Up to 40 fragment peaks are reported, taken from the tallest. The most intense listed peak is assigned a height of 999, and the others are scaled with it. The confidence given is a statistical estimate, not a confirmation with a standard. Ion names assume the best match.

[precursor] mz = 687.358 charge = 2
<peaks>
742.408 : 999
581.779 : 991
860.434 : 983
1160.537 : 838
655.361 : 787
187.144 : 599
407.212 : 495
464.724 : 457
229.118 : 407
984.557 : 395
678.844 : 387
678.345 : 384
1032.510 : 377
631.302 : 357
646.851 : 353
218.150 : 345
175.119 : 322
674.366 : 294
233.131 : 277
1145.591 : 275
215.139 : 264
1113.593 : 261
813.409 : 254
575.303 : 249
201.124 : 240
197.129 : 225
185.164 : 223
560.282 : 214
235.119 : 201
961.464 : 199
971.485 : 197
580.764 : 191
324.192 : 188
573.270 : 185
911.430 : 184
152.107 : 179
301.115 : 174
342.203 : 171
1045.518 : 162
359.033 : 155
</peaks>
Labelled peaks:
961.464 y9
1032.510 y10
1145.591 y11
229.118 b2
342.203 b3
324.192 b3-H2O
201.124 a2
678.345 precursor-H2O++
678.844 precursor-NH3++
Best hit: EVLASYAHSPATK
Estimated probability: 90%
Mods: none | Formula: C61H96N16O20 | Calculated mass: 1372.6987 Da | Share of listed intensity explained: 18% | Protein: Endonuclease MutS2 (mutS2, O67287) | Location: 16-28 | Organism: Aquifex aeolicus | Observed mass: 1372.701 Da | Stretches of unproven order: E1-V2, S5-K13

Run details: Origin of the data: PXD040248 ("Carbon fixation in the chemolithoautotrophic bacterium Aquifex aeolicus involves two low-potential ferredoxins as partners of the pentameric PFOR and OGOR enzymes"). This sample is of Aquifex aeolicus origin. Digestion: trypsin. Mass spectrometer Q Exactive, fragmentation HCD.